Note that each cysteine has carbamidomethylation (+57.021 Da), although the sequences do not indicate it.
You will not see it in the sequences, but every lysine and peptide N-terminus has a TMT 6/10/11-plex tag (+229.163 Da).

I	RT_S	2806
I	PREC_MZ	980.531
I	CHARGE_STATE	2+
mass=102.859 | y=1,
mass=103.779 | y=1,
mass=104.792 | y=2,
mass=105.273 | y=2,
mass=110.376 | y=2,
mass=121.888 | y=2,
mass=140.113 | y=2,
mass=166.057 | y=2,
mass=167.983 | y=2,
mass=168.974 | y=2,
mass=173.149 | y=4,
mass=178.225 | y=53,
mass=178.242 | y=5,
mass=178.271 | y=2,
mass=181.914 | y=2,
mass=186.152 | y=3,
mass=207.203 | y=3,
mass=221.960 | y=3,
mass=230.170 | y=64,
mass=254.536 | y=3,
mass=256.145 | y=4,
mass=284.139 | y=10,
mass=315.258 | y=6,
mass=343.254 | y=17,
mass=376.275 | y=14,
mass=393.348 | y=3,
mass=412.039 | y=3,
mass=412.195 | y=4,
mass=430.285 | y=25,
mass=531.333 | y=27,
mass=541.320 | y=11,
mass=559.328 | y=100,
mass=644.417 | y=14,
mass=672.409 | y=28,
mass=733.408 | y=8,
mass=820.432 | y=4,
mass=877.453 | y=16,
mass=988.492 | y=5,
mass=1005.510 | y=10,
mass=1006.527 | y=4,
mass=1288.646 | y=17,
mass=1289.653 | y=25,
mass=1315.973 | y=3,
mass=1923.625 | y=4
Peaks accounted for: y1 +K at 376.275; y5 at 733.408; y6 +S at 820.432; y7 +G at 877.453; y8 +Q at 1005.510; y10 +PW at 1288.646; b1 +L at 343.254; b2 +S at 430.285; b3 +E at 559.328; b4 +I at 672.409; y8-17 at 988.492; b3-18 at 541.320; a1 at 315.258; a3 at 531.333; a4 at 644.417; int. PW-28 at 256.145; int. PW at 284.139; int. PWQ at 412.195; intact tag at 230.170; y10 M+1 at 1289.653
Top hit: LSEIPWQGSGGNEK
Confidence: high, 99%
Monoisotopic mass: 1959.0467 Da
Backbone bonds with an ion: 9 of 13
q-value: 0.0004
Organism: Rattus norvegicus
Residues whose order the peaks leave open: P5-W6, G10-E13

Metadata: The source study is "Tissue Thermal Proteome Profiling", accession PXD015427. The sample under study is from Rattus norvegicus. Enzyme: trypsin. The mass spectrometer used was Q Exactive, with HCD as the fragmentation method.